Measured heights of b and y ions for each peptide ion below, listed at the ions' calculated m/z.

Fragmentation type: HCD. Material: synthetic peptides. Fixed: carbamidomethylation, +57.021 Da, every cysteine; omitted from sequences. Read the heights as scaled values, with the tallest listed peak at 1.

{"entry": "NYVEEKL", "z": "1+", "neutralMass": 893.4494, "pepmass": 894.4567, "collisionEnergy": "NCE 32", "peaks": [[260.197, 0.41, "y2"], [278.114, 1.00, "b2"], [377.182, 0.81, "b3"], [389.239, 0.25, "y3"], [506.225, 0.28, "b4"], [518.282, 0.20, "y4"], [617.350, 0.17, "y5"], [635.267, 0.13, "b5"], [780.414, 0.04, "y6"]]}

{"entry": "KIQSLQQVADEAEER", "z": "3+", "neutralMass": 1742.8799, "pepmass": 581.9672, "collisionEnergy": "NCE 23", "peaks": [[175.119, 0.03, "y1"], [304.162, 0.06, "y2"], [349.713, 0.06, "b6 2+"], [370.245, 0.06, "b3"], [410.178, 0.03, "y7 2+"], [413.743, 0.39, "b7 2+"], [433.204, 0.06, "y3"], [463.277, 0.23, "b8 2+"], [498.795, 0.13, "b9 2+"], [504.241, 0.23, "y4"], [570.361, 0.19, "b5"], [587.770, 0.06, "y10 2+"], [633.284, 0.23, "y5"], [698.420, 0.16, "b6"], [748.311, 0.65, "y6"], [819.348, 1.00, "y7"], [826.478, 0.32, "b7"], [918.416, 0.23, "y8"], [925.547, 0.10, "b8"]]}

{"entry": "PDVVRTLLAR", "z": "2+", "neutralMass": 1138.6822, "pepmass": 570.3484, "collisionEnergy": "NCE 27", "peaks": [[175.119, 0.14, "y1"], [213.087, 0.04, "b2"], [246.156, 0.01, "y2"], [312.155, 0.02, "b3"], [464.309, 1.00, "y8 2+"], [521.822, 0.02, "y9 2+"], [567.325, 0.02, "b5"], [573.372, 0.04, "y5"], [781.457, 0.02, "b7"], [894.541, 0.02, "b8"], [965.578, 0.09, "b9"]]}

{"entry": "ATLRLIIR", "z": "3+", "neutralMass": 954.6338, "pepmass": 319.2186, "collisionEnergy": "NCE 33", "peaks": [[173.092, 0.09, "b2"], [175.119, 1.00, "y1"], [288.203, 0.41, "y2"], [335.740, 0.15, "y5 2+"], [392.282, 0.96, "y6 2+"], [401.287, 0.32, "y3"], [442.277, 0.08, "b4"], [442.806, 0.87, "y7 2+"], [514.371, 0.58, "y4"]]}

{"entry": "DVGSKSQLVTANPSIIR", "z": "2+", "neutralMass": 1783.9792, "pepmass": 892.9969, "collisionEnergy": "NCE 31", "peaks": [[175.119, 0.19, "y1"], [215.103, 0.20, "b2"], [272.124, 0.19, "b3"], [288.203, 0.07, "y2"], [359.156, 0.17, "b4"], [401.287, 0.03, "y3"], [487.251, 0.08, "b5"], [488.319, 0.03, "y4"], [508.275, 0.01, "b10 2+"], [574.283, 0.19, "b6"], [585.372, 0.45, "y5"], [699.415, 0.29, "y6"], [702.342, 0.10, "b7"], [713.922, 0.15, "y13 2+"], [757.438, 0.05, "y14 2+"], [770.452, 0.30, "y7"], [785.949, 0.11, "y15 2+"], [815.426, 0.10, "b8"], [835.483, 0.08, "y16 2+"], [871.500, 1.00, "y8"], [914.494, 0.07, "b9"], [970.568, 0.81, "y9"], [1015.542, 0.02, "b10"], [1083.652, 0.52, "y10"], [1086.579, 0.03, "b11"], [1200.622, 0.03, "b12"], [1211.711, 0.33, "y11"], [1298.743, 0.82, "y12"], [1426.838, 0.08, "y13"], [1513.870, 0.02, "y14"], [1570.891, 0.04, "y15"]]}

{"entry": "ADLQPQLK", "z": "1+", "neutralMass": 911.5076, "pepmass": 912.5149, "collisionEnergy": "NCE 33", "peaks": [[187.071, 0.01, "b2"], [260.197, 0.11, "y2"], [300.155, 0.09, "b3"], [388.255, 0.04, "y3"], [428.214, 0.09, "b4"], [485.308, 1.00, "y4"], [525.267, 0.04, "b5"], [613.367, 0.01, "y5"], [653.325, 0.04, "b6"], [726.451, 0.08, "y6"], [766.409, 0.02, "b7"]]}

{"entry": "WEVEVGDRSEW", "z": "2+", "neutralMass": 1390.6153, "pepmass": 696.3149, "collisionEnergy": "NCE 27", "peaks": [[205.097, 0.12, "y1"], [316.129, 1.00, "b2"], [415.198, 0.22, "b3"], [529.749, 0.01, "b9 2+"], [538.754, 0.03, "y9 2+"], [544.240, 0.18, "b4"], [577.273, 0.07, "y4"], [594.270, 0.04, "b10 2+"], [643.309, 0.05, "b5"], [692.300, 0.06, "y5"], [749.321, 0.71, "y6"], [848.390, 0.41, "y7"], [971.458, 0.02, "b8"], [977.432, 0.50, "y8"], [1058.490, 0.03, "b9"], [1076.501, 0.77, "y9"], [1187.533, 0.13, "b10"], [1205.543, 0.17, "y10"]]}

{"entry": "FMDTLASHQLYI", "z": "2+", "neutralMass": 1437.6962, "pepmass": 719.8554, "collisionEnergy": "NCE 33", "peaks": [[132.102, 0.24, "y1"], [279.116, 0.70, "b2"], [295.165, 0.96, "y2"], [394.143, 0.63, "b3"], [452.205, 0.06, "b8 2+"], [495.191, 0.27, "b4"], [516.234, 0.16, "b9 2+"], [536.308, 0.06, "y4"], [608.275, 0.11, "b5"], [673.367, 0.25, "y5"], [679.312, 0.05, "b6"], [760.399, 0.14, "y6"], [766.344, 0.06, "b7"], [831.436, 0.25, "y7"], [903.403, 0.26, "b8"], [944.520, 0.12, "y8"], [1031.462, 1.00, "b9"], [1045.568, 0.18, "y9"], [1144.546, 0.78, "b10"], [1160.595, 0.43, "y10"], [1291.635, 0.09, "y11"], [1307.609, 0.09, "b11"]]}

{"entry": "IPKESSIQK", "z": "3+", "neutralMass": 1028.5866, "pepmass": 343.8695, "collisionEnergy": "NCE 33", "peaks": [[138.089, 0.09, "y2 2+"], [147.113, 1.00, "y1"], [275.171, 0.47, "y2"], [388.255, 0.20, "y3"], [410.232, 0.23, "y7 2+"], [458.759, 0.26, "y8 2+"], [475.287, 0.14, "y4"], [562.320, 0.52, "y5"], [642.346, 0.23, "b6"], [691.362, 0.95, "y6"], [819.457, 0.80, "y7"]]}

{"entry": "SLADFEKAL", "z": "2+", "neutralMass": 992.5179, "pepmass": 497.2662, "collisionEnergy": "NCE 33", "peaks": [[132.102, 0.11, "y1"], [201.123, 1.00, "b2"], [203.139, 0.05, "y2"], [272.160, 0.10, "b3"], [304.176, 0.02, "y5 2+"], [331.234, 0.43, "y3"], [387.187, 0.06, "b4"], [460.277, 0.14, "y4"], [607.345, 0.18, "y5"], [722.372, 0.18, "y6"], [793.409, 0.38, "y7"], [862.430, 0.03, "b8"]]}